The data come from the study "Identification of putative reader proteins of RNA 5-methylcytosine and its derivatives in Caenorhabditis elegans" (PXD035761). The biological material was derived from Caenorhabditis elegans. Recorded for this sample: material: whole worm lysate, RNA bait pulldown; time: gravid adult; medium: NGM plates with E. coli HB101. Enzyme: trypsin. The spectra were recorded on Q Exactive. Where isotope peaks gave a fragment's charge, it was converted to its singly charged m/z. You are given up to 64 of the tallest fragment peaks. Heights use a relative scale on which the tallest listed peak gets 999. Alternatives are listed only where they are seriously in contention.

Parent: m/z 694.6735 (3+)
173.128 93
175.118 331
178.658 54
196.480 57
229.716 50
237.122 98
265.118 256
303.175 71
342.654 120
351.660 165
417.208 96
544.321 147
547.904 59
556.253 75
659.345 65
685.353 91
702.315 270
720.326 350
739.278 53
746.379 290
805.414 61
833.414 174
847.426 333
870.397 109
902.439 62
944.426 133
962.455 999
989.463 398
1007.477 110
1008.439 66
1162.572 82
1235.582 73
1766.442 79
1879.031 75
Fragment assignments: y1 +R at 175.118 | y2 +Q at 303.175 | y4 +QI at 544.321 | y5 +D at 659.345 | y6 +S at 746.379 | y7 +T at 847.426 | y8 +D at 962.455 | y10 +SI at 1162.572 | b7 at 720.326 | b8 +I at 833.414 | b8^2 at 417.208 | b10 +SS at 1007.477 | b12 +ID at 1235.582 | b5-17^2 at 265.118 | b7-18 at 702.315 | b7-18^2 at 351.660 | b9-18 at 902.439 | b10-18 at 989.463 | a8 at 805.414
Potential peptides:
  RTNSSSSISSIDTSDQIQR, confident, 99%
Molecular formula: C81H140N28O36
Calculated monoisotopic mass: 2080.9985 Da
Cleavages seen: 11 of 18
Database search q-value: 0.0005
Protein match: Zygote defective protein 9 (zyg-9, G5EEM5)
Residues: 969-987
Measured neutral mass: 2080.999 Da
Order not fixed by the main ion series: R1-S7, Q16-I17